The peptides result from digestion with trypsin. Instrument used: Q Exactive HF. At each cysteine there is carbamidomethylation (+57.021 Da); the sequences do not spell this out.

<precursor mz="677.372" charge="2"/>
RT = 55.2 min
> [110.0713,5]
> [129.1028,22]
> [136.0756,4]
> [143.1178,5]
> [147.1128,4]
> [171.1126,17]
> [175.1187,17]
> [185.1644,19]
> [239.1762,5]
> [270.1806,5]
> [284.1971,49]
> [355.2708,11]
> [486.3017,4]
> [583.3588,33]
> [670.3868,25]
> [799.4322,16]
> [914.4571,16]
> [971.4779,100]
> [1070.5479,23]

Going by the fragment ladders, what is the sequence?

A neutral mass of 1352.729 Da follows from the precursor at m/z 677.372 with charge 2+.

Take water plus a proton (19.018) as the start and read the y series from the C-terminus:
y1 175.1187: +156.1009 = R
y? 486.3017: +311.1830 = an unread stretch
y? 583.3588: +97.0571 = P
y? 670.3868: +87.0280 = S
y? 799.4322: +129.0454 = E
y? 914.4571: +115.0249 = D
y? 971.4779: +57.0208 = G
y? 1070.5479: +99.0700 = V
How far from the last y ion to MH+? 283.19 = an unread stretch

b-ion series, N-terminus onward, starting at 1.007 (a proton):
b2 171.1126: +170.1053 = tentatively A + V, or G + L/I, order unknown
b3 284.1971: +113.0845 = L/I

Together the steps give (170.1053 Da)LVGDESP(311.1830 Da)R, with each open stretch written as its mass. Each L may be isoleucine.

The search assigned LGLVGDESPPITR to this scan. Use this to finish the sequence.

- LG: calculated 170.106, observed 170.1053
- PIT: calculated 311.185, observed 311.1830
Total: 1352.730 Da calculated, 1352.729 Da from the precursor.

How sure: 0.99
Fragment ions: 143.1178 a2, 171.1126 b2, 175.1187 y1, 270.1806 internal GLV, 284.1971 b3, 486.3017 y4, 583.3588 y5, 670.3868 y6, 799.4322 y7, 914.4571 y8, 971.4779 y9, 1070.5479 y10